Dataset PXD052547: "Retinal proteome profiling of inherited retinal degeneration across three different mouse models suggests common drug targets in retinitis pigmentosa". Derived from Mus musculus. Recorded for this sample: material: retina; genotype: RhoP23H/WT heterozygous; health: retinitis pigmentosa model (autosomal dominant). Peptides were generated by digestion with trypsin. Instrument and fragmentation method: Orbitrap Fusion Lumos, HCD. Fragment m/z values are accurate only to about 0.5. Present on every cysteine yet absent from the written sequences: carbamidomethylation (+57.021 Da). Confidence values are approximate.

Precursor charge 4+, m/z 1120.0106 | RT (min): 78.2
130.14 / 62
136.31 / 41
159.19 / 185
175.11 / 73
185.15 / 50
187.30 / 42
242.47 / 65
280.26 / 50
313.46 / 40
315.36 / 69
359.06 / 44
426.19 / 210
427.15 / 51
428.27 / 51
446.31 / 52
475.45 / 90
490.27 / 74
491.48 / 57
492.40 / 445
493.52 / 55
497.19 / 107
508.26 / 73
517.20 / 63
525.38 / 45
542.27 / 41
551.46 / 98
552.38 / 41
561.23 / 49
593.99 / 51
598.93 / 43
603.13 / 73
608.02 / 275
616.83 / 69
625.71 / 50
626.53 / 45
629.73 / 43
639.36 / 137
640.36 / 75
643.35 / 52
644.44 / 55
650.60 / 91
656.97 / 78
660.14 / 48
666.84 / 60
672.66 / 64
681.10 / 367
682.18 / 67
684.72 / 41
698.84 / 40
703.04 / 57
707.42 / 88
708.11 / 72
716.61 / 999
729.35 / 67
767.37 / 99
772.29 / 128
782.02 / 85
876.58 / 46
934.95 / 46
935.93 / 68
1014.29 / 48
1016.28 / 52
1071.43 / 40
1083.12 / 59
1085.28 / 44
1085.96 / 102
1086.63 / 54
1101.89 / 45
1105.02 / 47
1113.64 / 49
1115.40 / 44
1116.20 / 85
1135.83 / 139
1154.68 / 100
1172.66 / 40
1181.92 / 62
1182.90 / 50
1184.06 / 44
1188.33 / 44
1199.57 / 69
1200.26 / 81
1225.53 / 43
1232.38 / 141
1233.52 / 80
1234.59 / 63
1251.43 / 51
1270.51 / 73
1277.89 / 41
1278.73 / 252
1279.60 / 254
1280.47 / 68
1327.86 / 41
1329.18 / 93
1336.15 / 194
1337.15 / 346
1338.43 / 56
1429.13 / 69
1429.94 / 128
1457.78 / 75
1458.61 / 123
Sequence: KGELNDDYPSLQAMGWDGTEVGSFHVQSGAWVCSQFPGYR at M+1
Chance of being right: 0.80
Close rivals: KGELNDDYPSLQ(deam)AMGWDGTEVGSFHVQSGAWVCSQFPGYR (0.05)
Species: Mus musculus; Neutral mass: 4476.013 Da (M+1 peak)
Assignments (first sequence): 716.61 b13^2; 492.40 y4; 681.10 b12^2; 1278.73 y23^2; 1336.15 y24^2; 159.19 imm. W; 1232.38 b11; 639.36 y5; 772.29 b7; 1085.96 y19^2; 767.37 y6; 551.46 b10-18^2; 1329.18 b36^3; 650.60 y10^2; 782.02 b14^2; 1233.52 b11 iso1; 1457.78 y26^2; 175.11 y1; 1199.57 y21^2; 493.52 y4 iso1; 1113.64 y9; 542.27 b5